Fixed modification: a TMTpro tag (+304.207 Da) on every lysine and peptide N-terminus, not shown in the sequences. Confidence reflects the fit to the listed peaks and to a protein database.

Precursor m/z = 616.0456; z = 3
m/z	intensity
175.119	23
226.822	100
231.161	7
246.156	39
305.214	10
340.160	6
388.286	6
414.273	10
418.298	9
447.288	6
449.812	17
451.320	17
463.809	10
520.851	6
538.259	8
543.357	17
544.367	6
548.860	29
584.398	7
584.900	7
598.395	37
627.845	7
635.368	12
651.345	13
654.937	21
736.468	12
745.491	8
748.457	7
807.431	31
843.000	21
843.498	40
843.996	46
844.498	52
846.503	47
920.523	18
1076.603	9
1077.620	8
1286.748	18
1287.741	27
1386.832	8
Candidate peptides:
- RVPLGVIGVIYEAR (99%)
Modifications: only the fixed ones | Chemical formula: C79[13C]7H145N21[15N]2O21 | Theoretical neutral mass: 1845.1161 Da | Precursor mass error: -0.6 ppm | Cleavages seen: 12 of 13 | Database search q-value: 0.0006 | Precursor neutral mass: 1845.115 Da
Annotated peaks:
175.119 → y1+
231.161 → b1++
246.156 → y2+
305.214 → cleaved tag
414.273 → b5++
463.809 → b6++
538.259 → y4+
543.357 → b2-NH3+
548.860 → b8++
598.395 → b9++
635.368 → y12-NH3++
651.345 → y5+
654.937 → b10++
736.468 → b11++
807.431 → y7+
920.523 → y8+
1076.603 → y10+
1286.748 → y12+
1287.741 → y12+ 13C

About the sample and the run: The protease here was trypsin. MS used: Orbitrap Fusion Lumos.